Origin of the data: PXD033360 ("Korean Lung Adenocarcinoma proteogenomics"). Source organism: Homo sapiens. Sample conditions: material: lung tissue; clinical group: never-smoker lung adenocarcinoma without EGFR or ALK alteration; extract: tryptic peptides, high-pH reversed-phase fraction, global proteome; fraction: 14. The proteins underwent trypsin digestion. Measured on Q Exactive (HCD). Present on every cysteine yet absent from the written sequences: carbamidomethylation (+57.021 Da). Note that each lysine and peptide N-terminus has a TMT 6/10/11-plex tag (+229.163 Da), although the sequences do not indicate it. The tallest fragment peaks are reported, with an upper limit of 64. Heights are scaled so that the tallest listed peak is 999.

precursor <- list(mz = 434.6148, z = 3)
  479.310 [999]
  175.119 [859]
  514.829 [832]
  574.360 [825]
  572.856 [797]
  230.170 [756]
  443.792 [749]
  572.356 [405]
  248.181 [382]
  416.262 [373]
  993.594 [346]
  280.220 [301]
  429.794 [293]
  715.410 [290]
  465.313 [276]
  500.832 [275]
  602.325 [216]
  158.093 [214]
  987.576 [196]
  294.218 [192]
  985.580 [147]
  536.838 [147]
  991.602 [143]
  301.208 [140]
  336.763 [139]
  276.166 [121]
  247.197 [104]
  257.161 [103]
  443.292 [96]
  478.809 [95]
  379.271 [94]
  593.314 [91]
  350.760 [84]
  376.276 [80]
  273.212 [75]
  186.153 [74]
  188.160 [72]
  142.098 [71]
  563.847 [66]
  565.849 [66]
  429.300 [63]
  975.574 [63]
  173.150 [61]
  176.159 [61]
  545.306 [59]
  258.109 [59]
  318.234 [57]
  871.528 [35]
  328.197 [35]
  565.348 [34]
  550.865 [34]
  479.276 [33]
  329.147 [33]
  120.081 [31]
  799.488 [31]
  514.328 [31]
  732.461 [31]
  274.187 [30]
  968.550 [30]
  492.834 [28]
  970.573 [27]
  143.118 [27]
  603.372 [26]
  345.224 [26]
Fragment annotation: 175.119 -> y1 +R, 274.187 -> y2 +V, 345.224 -> y3 +A, 416.262 -> y4 +A, 545.306 -> y5 +E, 602.325 -> y6 +G, 715.410 -> y7 +L, 294.218 -> b1²⁺ +K, 350.760 -> b2²⁺ +L, 379.271 -> b3²⁺ +G, 443.792 -> b4²⁺ +E, 479.310 -> b5²⁺ +A, 514.829 -> b6²⁺ +A, 158.093 -> y1-NH3, 257.161 -> y2-NH3, 328.197 -> y3-NH3, 258.109 -> internal GEA, 329.147 -> internal GEAA, 230.170 -> whole tag
ID: KLGEAAVR (prob. 0.99)
Chemical formula: C52[13C]8H106N14[15N]2O15 | Error: -0.5 ppm | Matched intensity: 48% | Bond coverage: 7 of 7 | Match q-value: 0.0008 | Precursor neutral mass: 1300.823 Da